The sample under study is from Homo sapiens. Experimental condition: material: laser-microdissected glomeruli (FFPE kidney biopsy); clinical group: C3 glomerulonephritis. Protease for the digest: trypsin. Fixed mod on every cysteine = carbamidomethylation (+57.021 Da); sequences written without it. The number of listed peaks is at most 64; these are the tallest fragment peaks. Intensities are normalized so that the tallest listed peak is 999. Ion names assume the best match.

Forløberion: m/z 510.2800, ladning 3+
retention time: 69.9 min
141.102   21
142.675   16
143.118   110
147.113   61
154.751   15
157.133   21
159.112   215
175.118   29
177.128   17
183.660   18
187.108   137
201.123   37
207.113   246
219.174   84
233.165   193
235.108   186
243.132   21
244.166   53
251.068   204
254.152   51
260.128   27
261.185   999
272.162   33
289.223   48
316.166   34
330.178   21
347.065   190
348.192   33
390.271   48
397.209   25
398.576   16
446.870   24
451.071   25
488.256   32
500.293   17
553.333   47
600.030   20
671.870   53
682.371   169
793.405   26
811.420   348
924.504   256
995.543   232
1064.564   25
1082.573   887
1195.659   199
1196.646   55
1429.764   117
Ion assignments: 1082.573 = y9, 811.420 = y6, 924.504 = y7, 207.113 = int. SF-CO, 995.543 = y8, 159.112 = a2, 1195.659 = y10, 235.108 = int. SF, 682.371 = y5, 187.108 = b2, 1429.764 = y12, 147.113 = y1, 671.870 = y11 2+, 244.166 = int. TK[Methyl], 254.152 = int. LSA-H2O, 390.271 = y3, 289.223 = y2, 553.333 = y4, 201.123 = int. LS, 316.166 = b3-H2O, 348.192 = int. SFL, 272.162 = int. LSA, 793.405 = y6-H2O, 397.209 = y6-H2O 2+, 1064.564 = y9-H2O, 243.132 = int. LE
Ranking:
- VSFLSALEEYTK[Methyl]K 0.85
Mods: methylation on K12; Formula: C71H113N15O22; Mass error: -0.2 ppm; Matched intensity: 62%; Protein: Apolipoprotein A-I (APOA1, P02647); Residues: 251-263; Residues the ladder does not order: none